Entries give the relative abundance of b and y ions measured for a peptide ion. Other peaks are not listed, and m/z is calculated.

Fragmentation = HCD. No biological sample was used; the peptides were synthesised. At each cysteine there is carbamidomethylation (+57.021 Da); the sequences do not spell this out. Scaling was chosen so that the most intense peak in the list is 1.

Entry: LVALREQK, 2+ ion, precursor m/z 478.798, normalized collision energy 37
(147.113, 0.052)(y_1) (213.160, 0.155)(b_2) (275.171, 0.021)(y_2) (284.197, 0.033)(b_3) (337.203, 0.007)(y_5^2+) (372.722, 0.057)(y_6^2+)
(397.281, 0.002)(b_4) (404.214, 0.012)(y_3) (422.256, 0.074)(y_7^2+) (553.382, 0.024)(b_5) (560.315, 0.055)(y_4) (673.399, 0.137)(y_5)
(682.425, 0.028)(b_6) (744.436, 1.000)(y_6) (810.483, 0.023)(b_7) (843.505, 0.215)(y_7)

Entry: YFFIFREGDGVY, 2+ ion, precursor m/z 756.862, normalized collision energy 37
(182.081, 0.459)(y_1) (281.150, 0.038)(y_2) (311.139, 1.000)(b_2) (458.207, 0.280)(b_3) (571.292, 0.028)(b_4) (639.262, 0.012)(y_6)
(718.360, 0.210)(b_5) (795.363, 0.162)(y_7) (874.461, 0.088)(b_6) (942.432, 0.532)(y_8) (1003.504, 0.021)(b_7) (1055.516, 0.408)(y_9)
(1060.525, 0.013)(b_8) (1175.552, 0.326)(b_9) (1202.584, 0.684)(y_10) (1232.573, 0.332)(b_10) (1331.642, 0.034)(b_11) (1349.652, 0.084)(y_11)

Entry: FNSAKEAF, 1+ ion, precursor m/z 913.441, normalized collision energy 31
(262.119, 0.062)(b_2) (349.151, 0.124)(b_3) (420.188, 0.218)(b_4) (494.261, 0.524)(y_4) (548.283, 0.281)(b_5) (565.298, 0.047)(y_5)
(652.330, 0.172)(y_6) (677.325, 0.826)(b_6) (748.362, 1.000)(b_7) (766.373, 0.063)(y_7)